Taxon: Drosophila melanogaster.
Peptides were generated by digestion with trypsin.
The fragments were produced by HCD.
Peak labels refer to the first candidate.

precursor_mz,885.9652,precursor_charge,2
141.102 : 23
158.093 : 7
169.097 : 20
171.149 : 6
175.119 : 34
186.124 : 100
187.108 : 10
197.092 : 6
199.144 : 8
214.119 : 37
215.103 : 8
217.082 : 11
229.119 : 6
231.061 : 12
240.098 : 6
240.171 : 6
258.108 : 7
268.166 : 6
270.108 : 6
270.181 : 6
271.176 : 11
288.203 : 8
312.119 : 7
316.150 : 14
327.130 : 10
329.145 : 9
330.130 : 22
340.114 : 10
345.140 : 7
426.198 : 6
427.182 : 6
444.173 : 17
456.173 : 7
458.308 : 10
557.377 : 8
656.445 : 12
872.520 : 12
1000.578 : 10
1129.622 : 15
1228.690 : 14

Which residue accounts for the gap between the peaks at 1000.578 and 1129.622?
Between the peaks lies a gap of 129.044, matching glutamate (E), for which the residue mass is 129.043.

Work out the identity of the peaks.
186.12 a2 | 214.12 b2 | 175.12 y1 | 330.13 internal VDD | 444.17 b4 | 1129.62 y10 | 1228.69 y11 | 316.15 internal SEV | 656.45 y6 | 872.52 y8 | 231.06 internal DD | 271.18 y2-NH3 | 217.08 internal SE | 1000.58 y9 | 458.31 y4 | 187.11 internal VD-CO | 327.13 internal EQS-H2O | 329.15 b3 | 288.20 y2 | 215.10 internal VD | 199.14 internal VV | 557.38 y5 | 345.14 internal EQS | 158.09 y1-NH3 | 258.11 internal EQ | 312.12 b3-NH3 | 197.09 b2-NH3 | 229.12 internal VE | 240.10 internal EQ-H2O | 270.18 internal VVA | 171.15 internal VV-CO

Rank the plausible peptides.
NVDDVVEQSEVVAVLR
Probability correct: 0.99
Competing matches: none

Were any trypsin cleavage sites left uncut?
None were missed.

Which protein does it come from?
Replication factor C subunit 2 (Rfc37, Q9VX15), residues 40 to 55.

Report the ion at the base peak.
Assignment for m/z 186.124: a2, i.e. the first 2 residues (NV), charge 1+, minus CO.